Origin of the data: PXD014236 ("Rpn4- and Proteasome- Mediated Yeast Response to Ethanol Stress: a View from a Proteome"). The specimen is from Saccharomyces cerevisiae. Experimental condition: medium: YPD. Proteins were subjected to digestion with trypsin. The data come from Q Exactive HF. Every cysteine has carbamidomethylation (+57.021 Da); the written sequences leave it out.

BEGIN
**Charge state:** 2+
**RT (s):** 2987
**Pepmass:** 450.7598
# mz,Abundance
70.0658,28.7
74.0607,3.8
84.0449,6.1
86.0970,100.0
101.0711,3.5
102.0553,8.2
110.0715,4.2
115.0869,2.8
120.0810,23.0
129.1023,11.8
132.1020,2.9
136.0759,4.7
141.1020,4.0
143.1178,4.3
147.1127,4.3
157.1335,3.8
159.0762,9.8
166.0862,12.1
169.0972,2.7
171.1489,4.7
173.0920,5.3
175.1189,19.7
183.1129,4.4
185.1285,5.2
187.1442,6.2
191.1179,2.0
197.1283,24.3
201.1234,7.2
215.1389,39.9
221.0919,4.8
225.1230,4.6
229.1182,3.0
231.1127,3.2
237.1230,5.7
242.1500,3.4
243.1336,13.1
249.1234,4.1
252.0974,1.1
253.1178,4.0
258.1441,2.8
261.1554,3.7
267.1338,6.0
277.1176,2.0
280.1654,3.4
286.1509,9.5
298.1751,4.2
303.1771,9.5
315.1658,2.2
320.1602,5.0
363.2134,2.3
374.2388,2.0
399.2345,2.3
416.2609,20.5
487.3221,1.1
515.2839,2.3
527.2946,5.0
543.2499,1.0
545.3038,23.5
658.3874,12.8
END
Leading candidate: ELLEIQR 98%
Monoisotopic mass: 899.5076 Da | Error: -2.9 ppm | Explained intensity: 53% | Protein's organism: Saccharomyces cerevisiae | Measured neutral mass: 899.505 Da | Residues whose order the peaks leave open: E1-L2
Explained peaks: 175.1189: y1; 303.1771: y2; 416.2609: y3; 545.3038: y4; 658.3874: y5; 243.1336: b2; 286.1509: y2-17; 399.2345: y3-17; 527.2946: y4-18; 225.1230: b2-18; 102.0553: a1; 215.1389: a2; 242.1500: int. IQ; 84.0449: E-18 immonium; 86.0970: L/I immonium; 101.0711: Q immonium